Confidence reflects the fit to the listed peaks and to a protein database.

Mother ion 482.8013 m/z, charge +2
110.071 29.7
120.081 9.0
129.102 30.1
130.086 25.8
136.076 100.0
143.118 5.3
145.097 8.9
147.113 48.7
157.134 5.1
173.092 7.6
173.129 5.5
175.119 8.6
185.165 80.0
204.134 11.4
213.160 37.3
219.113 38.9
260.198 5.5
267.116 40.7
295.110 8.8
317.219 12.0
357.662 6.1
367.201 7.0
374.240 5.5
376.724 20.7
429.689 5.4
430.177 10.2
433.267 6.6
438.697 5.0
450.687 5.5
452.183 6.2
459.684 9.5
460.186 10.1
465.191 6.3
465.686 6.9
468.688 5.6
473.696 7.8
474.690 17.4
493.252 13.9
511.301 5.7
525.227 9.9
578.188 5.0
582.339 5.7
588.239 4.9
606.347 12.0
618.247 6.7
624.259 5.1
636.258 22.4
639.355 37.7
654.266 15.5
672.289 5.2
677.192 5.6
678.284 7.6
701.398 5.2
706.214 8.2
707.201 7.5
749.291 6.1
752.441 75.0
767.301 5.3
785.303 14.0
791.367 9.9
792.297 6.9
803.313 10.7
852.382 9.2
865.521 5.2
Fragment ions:
H immonium	110.07
y1-H2O	129.10
y1-NH3	130.09
y1	147.11
a2	185.17
b2	213.16
y2	260.20
y3	374.24
y7++	376.72
y8++	433.27
y4	511.30
y5	582.34
y6	639.36
y7	752.44
y8	865.52
Candidate: VILGAHNIK
Conf.: 99%
Modified residues: none
Mass error: +1.6 ppm
Backbone bonds with an ion: 8 of 8
Observed mass: 963.588 Da

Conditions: The origin of the sample is Rattus norvegicus. Liver powder solubilised in 1% SDS, reduced with TCEP, alkylated with MMTS, SP4 cleanup, Lys-C/trypsin digestion, C18 desalting; 50 cm C18 nanoLC, 120 min gradient, Orbitrap Exploris 480 DDA with FAIMS (-40/-60 V). Experimental condition: strain: BXH6 recombinant inbred; material: liver; genotype: Tuft1 nonsense mutant. Peptides were produced with trypsin as the protease. Measured on Orbitrap Exploris 480 (HCD).